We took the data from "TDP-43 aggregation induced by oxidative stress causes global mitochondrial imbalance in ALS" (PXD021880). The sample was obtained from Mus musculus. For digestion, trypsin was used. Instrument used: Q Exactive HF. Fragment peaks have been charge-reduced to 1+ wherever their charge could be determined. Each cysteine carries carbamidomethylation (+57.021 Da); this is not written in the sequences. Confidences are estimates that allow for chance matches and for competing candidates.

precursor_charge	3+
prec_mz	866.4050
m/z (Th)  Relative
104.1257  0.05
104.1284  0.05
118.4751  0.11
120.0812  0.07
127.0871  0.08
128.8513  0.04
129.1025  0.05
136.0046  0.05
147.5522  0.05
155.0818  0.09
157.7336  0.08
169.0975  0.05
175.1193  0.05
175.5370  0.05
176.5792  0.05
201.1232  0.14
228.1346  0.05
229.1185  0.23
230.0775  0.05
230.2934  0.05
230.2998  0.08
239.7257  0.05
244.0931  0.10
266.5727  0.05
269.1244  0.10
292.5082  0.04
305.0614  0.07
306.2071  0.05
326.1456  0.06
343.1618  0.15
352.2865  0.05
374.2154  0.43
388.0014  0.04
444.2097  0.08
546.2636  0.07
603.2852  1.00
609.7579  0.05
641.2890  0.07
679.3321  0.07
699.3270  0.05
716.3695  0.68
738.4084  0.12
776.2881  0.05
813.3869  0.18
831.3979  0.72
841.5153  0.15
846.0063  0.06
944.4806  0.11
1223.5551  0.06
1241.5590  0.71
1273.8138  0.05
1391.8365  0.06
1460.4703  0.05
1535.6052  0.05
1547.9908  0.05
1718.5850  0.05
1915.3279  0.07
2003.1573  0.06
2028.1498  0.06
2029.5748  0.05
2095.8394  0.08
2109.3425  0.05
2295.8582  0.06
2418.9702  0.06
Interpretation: LDNEAGGRPAMEPGNGSLDLGGDAAGR
Match confidence: 0.90
PTMs: none | Formula: C104H169N35O41S | Monoisotopic mass: 2596.1936 Da | Backbone bonds with an ion: 11 of 26 | From protein: Heterogeneous nuclear ribonucleoprotein U (Hnrnpu, Q8VEK3) | Protein positions: 42-68 | Organism: Mus musculus | Precursor neutral mass: 2596.193 Da | Residues whose order the peaks leave open: L1-D2, E4-R8, P9-E12, P13-S17, G22-D23, A24-G26
Peak annotations:
mz,ion
175.12,y(1)
374.22,y(4)
546.26,y(6)
603.29,y(7)
716.37,y(8)
831.40,y(9)
944.48,y(10)
229.12,b(2)
343.16,b(3)
813.39,b(8)
1241.56,b(12)
1223.56,b(12)-18
201.12,a(2)
127.09,internal PG-28
155.08,internal PG
169.10,internal PA
228.13,internal LGG
230.08,internal DN
244.09,internal NE
269.12,internal PGN
326.15,internal PGNG